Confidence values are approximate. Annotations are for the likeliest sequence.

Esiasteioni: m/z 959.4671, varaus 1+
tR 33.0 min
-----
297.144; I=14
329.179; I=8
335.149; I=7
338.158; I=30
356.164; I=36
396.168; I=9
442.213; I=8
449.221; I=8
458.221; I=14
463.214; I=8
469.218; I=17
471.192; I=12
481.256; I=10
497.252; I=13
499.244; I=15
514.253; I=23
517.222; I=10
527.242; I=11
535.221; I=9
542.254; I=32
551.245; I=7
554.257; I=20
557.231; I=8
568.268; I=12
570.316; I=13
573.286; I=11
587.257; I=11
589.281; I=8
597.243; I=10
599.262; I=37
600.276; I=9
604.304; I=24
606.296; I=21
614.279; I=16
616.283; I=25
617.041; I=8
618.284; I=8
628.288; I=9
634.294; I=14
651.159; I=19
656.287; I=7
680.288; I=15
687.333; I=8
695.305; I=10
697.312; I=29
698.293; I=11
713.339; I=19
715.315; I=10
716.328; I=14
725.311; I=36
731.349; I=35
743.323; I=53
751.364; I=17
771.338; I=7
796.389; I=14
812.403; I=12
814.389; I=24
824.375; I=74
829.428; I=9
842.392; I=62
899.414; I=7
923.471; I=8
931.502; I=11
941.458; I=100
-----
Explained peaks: 356.164 -> b3; 514.253 -> a4; 542.254 -> b4; 599.262 -> b5; 604.304 -> y6; 628.288 -> a6; 656.287 -> b6; 715.315 -> a7; 725.311 -> b7-H2O; 743.323 -> b7; 751.364 -> y7; 814.389 -> a8; 824.375 -> b8-H2O; 842.392 -> b8; 941.458 -> precursor-H2O
Plausible peptides:
1) HAFWGGSVV - almost certain, 99%
Chemical formula: C46H62N12O11
Mass error: -6.5 ppm
Matched intensity: 46%
Backbone bonds with an ion: 7 of 8
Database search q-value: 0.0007
Protein's organism: Homo sapiens
Precursor neutral mass: 958.460 Da

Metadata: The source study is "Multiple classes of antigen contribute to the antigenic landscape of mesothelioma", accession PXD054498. The sample was taken from Homo sapiens. Sample details: material: pleural effusion cells; clinical group: epithelioid malignant pleural mesothelioma; extract: HLA class I peptides (W6/32 immunoprecipitation). No enzymatic digestion preceded the measurement of these peptides. Spectra from Bruker Daltonics timsTOF series.